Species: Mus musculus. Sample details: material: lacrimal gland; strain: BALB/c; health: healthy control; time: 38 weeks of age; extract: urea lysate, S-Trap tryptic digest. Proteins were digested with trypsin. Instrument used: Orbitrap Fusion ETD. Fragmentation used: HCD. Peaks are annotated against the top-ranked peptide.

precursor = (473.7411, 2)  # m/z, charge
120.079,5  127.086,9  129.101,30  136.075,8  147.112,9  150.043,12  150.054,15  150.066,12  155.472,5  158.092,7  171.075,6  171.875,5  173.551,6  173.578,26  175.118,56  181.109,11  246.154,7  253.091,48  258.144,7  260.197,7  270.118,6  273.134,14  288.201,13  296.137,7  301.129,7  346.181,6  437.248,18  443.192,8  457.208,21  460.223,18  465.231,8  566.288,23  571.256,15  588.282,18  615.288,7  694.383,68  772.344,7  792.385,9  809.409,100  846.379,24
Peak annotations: {"175.118": "y(1)", "437.248": "y(3)", "566.288": "y(4)", "694.383": "y(5)", "809.409": "y(6)", "253.091": "b(2)", "158.092": "y(1)-NH3", "792.385": "y(6)-NH3", "258.144": "KE internal", "136.075": "Imm-Y"}
Best candidate: HDKEYVR, confident
Formula: C41H63N13O13; Precursor mass error: +0.9 ppm; Matched intensity: 50%; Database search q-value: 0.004; Source protein: Alpha-aminoadipic semialdehyde synthase, mitochondrial (Aass, Q99K67); Taxon: Mus musculus; Termini: one end was not made by the enzyme; Order not shown by the fragments: Y5-V6